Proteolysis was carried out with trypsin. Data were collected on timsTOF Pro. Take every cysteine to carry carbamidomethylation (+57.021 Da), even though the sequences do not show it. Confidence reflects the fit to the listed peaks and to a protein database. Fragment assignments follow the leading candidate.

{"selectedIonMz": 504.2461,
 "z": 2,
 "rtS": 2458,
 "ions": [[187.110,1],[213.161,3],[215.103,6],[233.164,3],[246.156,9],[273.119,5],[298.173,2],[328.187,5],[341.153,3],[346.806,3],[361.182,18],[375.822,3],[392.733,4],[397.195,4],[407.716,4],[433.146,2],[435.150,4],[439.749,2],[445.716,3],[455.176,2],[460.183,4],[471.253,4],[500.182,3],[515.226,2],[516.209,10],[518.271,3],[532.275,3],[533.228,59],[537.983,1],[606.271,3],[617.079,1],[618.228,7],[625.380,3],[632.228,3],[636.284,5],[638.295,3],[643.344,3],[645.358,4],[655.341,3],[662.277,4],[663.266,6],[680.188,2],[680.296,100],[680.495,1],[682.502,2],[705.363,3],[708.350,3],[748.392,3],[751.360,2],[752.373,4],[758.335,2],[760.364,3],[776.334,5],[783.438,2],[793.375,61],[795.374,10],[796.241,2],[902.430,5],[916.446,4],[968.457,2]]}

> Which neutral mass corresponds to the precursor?
The expression (m/z − 1.00728) × 2 evaluates to 1006.478 Da.

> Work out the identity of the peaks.
y2 +AR = 246.156; y3 +D = 361.182; y5 +GD = 533.228; y6 +F = 680.296; y7 +L = 793.375; y7 2+ = 397.195; b2 +DV = 215.103; b3 +L = 328.187; b5 +FG = 532.275; y5-H2O = 515.226; y5-NH3 = 516.209; y6-H2O = 662.277; y6-NH3 = 663.266; a2 = 187.110; internal VL = 213.161; internal FGDD = 435.150

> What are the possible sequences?
DVLFGDDAR (confidence 0.99)

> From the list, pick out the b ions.
b2, b3 and b5.

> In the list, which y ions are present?
y2, y3, y5, y6 and y7.

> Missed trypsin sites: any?
Zero missed sites.